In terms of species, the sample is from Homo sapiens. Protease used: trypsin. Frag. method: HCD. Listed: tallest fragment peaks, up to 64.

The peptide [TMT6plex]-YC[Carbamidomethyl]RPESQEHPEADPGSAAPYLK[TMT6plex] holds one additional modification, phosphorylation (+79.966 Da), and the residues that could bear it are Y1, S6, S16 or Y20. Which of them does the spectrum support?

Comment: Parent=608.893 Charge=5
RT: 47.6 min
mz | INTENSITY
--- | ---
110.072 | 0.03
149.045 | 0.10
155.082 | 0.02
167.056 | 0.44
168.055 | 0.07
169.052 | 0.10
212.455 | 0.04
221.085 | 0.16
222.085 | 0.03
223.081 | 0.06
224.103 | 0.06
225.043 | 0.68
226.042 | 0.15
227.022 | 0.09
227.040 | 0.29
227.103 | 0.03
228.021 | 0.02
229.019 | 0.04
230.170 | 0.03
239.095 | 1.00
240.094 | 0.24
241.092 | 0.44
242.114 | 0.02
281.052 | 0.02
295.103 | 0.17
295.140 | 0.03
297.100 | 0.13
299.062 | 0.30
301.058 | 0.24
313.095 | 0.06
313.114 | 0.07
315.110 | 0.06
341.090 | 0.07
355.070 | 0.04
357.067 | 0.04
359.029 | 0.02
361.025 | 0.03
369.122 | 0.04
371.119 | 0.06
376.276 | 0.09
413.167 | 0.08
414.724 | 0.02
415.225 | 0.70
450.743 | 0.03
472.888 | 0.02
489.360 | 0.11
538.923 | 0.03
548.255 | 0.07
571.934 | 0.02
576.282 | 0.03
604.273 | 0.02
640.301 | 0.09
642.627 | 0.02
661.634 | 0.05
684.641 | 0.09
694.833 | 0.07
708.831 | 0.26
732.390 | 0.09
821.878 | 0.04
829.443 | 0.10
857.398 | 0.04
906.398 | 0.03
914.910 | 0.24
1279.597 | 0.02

The site turns out to be Y20: [TMT6plex]-YC[Carbamidomethyl]RPESQEHPEADPGSAAPY[Phospho]LK[TMT6plex]. Y20, not S16, is consistent with y4++ at 415.225, y3 at 732.390 and y4 at 829.443. Supporting ion data: y4++ at 415.225, b9++ at 708.831 and b13++ at 914.910. Fit: Y20, not S6. Y20 fits y4++ at 415.225, b9++ at 708.831 and b13++ at 914.910; the alternative, Y1, fails to.

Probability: 99%
Interpreted peaks: Imm-H (110.072), int(PGS-H2O) (224.103), intact tag (230.170), int(PGS) (242.114), y1 (376.276), int(PEAD) (413.167), y4++ (415.225), y5++ (450.743), b9+++ (472.888), y2 (489.360), b11+++ (548.255), b12+++ (571.934), b8++ (640.301), b14+++ (642.627), b15+++ (661.634), b9++ (708.831), y3 (732.390), b11++ (821.878), y4 (829.443), b12++ (857.398), b13-NH3++ (906.398), b13++ (914.910), b8 (1279.597)